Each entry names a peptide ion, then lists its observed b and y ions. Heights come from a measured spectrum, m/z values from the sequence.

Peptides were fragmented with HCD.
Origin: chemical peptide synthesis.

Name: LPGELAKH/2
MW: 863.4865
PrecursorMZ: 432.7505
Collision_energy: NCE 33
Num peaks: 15
156.077 100 y1
211.144 5 b2
268.166 1 b3
284.172 8 y2
327.682 2 y6++
355.209 8 y3
376.208 100 y7++
397.208 21 b4
468.293 4 y4
510.292 1 b5
581.329 1 b6
597.336 12 y5
654.357 41 y6
709.424 1 b7
751.410 17 y7

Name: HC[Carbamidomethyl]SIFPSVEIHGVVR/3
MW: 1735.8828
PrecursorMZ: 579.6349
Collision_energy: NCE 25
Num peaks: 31
175.119 8 y1
284.172 54 y5++
298.097 72 b2
340.714 34 y6++
385.129 5 b3
405.235 5 y7++
430.277 62 y4
454.769 15 y8++
498.213 21 b4
498.285 5 y9++
529.242 21 b9++
546.812 100 y10++
567.336 98 y5
585.784 4 b10++
620.346 60 y11++
645.281 58 b5
654.314 33 b11++
676.888 9 y12++
680.420 37 y6
682.824 5 b12++
720.404 56 y13++
800.419 70 y14++
809.463 59 y7
829.366 21 b7
908.531 14 y8
928.435 21 b8
995.563 17 y9
1057.477 46 b9
1092.616 47 y10
1170.561 29 b10
1239.684 6 y11

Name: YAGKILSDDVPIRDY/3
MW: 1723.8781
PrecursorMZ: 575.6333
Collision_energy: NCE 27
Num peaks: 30
182.081 3 y1
235.108 9 b2
292.129 1 b3
297.108 1 y2
332.177 61 y5++
381.711 2 y6++
420.224 2 b4
424.729 1 b8++
453.209 3 y3
482.243 16 b9++
531.777 1 b10++
533.308 4 b5
566.293 7 y4
646.392 4 b6
663.346 100 y5
714.896 1 b13++
717.385 1 y12++
733.424 2 b7
745.896 9 y13++
762.414 3 y6
772.409 1 b14++
781.415 6 y14++
848.451 2 b8
877.441 2 y7
963.478 34 b9
992.468 1 y8
1062.547 7 b10
1079.500 2 y9
1192.584 1 y10
1305.668 1 y11